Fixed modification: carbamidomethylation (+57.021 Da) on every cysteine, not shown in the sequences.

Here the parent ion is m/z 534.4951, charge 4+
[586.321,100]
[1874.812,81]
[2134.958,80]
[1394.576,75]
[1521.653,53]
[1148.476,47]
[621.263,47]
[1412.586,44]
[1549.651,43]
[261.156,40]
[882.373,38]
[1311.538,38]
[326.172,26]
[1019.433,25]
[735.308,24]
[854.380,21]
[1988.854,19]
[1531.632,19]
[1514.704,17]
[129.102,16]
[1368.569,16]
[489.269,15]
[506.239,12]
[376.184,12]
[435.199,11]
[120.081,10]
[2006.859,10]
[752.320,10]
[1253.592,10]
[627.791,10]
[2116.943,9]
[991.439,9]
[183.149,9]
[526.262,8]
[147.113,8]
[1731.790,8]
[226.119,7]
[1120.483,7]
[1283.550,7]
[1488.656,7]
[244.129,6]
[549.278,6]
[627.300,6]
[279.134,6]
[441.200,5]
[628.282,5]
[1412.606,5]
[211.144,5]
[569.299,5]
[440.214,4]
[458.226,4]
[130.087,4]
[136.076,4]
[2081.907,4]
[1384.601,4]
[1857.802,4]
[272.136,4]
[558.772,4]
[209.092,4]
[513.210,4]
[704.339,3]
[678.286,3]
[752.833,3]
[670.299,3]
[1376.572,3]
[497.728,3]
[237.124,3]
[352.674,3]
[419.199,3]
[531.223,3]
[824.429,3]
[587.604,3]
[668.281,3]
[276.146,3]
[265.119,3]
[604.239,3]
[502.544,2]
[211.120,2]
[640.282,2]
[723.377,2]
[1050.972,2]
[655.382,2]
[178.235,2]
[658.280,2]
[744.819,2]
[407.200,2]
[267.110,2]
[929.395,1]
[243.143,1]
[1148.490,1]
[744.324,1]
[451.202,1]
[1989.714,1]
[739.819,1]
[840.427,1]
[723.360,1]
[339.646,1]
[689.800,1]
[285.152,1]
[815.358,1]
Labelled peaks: y5 (586.321), b16 (1874.812), parent (2134.958), b12-H2O (1394.576), a13 (1521.653), b10 (1148.476), b5 (621.263), b12 (1412.586), b13 (1549.651), y2 (261.156), b8 (882.373), b11 (1311.538), PLD internal (326.172), b9 (1019.433), b7 (735.308), a8 (854.380), b17 (1988.854), b13-H2O (1531.632), y13 (1514.704), y1-H2O (129.102), y4 (489.269), b4 (506.239), y3 (376.184), b3 (435.199), imm F (120.081), y10 (1253.592), a9 (991.439), PL-CO internal (183.149), y1 (147.113), a10 (1120.483), a11 (1283.550), y2-NH3 (244.129), y10++ (627.300), PL internal (211.144), y5-NH3 (569.299), PLDN internal (440.214), y1-NH3 (130.087), imm Y (136.076), a12 (1384.601), b2 (272.136), y9++ (558.772), b6 (678.286), YT-CO internal (237.124), HEYT internal (531.223), y7 (824.429), YT internal (265.119), b5-NH3 (604.239), y6 (723.377), a3 (407.200), HE internal (267.110), b16-NH3++ (929.395), y2-H2O (243.143), b6++ (339.646), y5-NH3++ (285.152)
Suggested sequence: RDYADGGFHEYTHPLDNK
Estimated confidence: 0.99
Could also be: none
Chemical formula: C94H131N27O31; Calculated mass: 2133.9504 Da; Mass error: +0.4 ppm; Intensity explained: 84%; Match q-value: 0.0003; Protein: Hemolin (LOC113502124, A0A7E5WF33); Residues: 1165-1182; Protein's organism: Trichoplusia ni; Order not shown by the fragments: R1-D2

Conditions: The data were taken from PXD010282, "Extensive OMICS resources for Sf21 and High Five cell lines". Species in the dataset: Spodoptera frugiperda and Trichoplusia ni. Recorded for this sample: strain: High Five; material: cells; extract: tryptic peptides, high pH reversed-phase prefractionated; method: MaxQuant Andromeda peak list, HCD FTMS. Proteolytic enzyme: trypsin. Fragment m/z values are singly charged equivalents where a charge could be assigned, and as recorded otherwise.